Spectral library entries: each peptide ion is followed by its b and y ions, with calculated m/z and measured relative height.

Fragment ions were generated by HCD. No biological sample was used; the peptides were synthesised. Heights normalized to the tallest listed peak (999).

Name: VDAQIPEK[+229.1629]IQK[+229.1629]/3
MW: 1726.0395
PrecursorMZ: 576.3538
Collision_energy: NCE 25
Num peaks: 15
215.103 30 b2
286.140 20 b3
376.276 30 y1
414.198 100 b4
487.842 20 y4(2+)
504.334 40 y2
527.282 90 b5
552.363 10 y5(2+)
555.821 10 b8(2+)
600.889 999 y6(2+)
617.418 20 y3
657.431 110 y7(2+)
721.461 30 y8(2+)
756.979 30 y9(2+)
814.493 20 y10(2+)

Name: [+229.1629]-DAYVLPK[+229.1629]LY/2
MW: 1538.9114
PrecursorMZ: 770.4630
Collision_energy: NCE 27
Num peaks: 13
345.197 330 b1
416.234 230 b2
579.298 340 b3
623.384 390 b7(2+)
652.423 50 y3
678.366 509 b4
679.926 879 b8(2+)
749.476 999 y4
791.450 829 b5
862.560 350 y5
961.628 190 y6
1124.692 140 y7
1195.729 160 y8

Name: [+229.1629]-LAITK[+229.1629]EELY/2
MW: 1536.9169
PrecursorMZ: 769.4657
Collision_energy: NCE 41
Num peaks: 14
182.081 50 y1
295.165 40 y2
343.254 719 b1
414.291 999 b2
493.344 90 b5(2+)
527.375 470 b3
557.865 190 b6(2+)
622.387 310 b7(2+)
628.423 220 b4
678.929 30 b8(2+)
910.508 110 y5
1011.556 170 y6
1124.640 60 y7
1195.677 120 y8

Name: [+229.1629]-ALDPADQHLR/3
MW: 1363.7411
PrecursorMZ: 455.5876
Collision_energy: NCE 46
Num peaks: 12
175.119 410 y1
213.135 50 y3(2+)
288.203 170 y2
301.207 410 b1
414.291 280 b2
425.262 90 y3
529.318 999 b3
553.320 110 y4
626.371 20 b4
668.347 60 y5
739.385 40 y6
812.435 10 b6

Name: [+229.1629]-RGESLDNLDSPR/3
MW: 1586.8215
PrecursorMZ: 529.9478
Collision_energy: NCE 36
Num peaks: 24
175.119 150 y1
193.639 10 b1(2+)
272.172 100 y2
286.671 120 b3(2+)
330.187 110 b4(2+)
359.204 699 y3
386.729 60 b5(2+)
444.243 999 b6(2+)
474.231 260 y4
501.264 410 b7(2+)
557.806 120 b8(2+)
572.335 20 b3
587.315 140 y5
615.320 889 b9(2+)
658.836 150 b10(2+)
701.358 340 y6
707.362 40 b11(2+)
772.451 20 b5
816.385 140 y7
887.478 70 b6
929.469 30 y8
1001.521 70 b7
1016.501 30 y9
1202.565 20 y11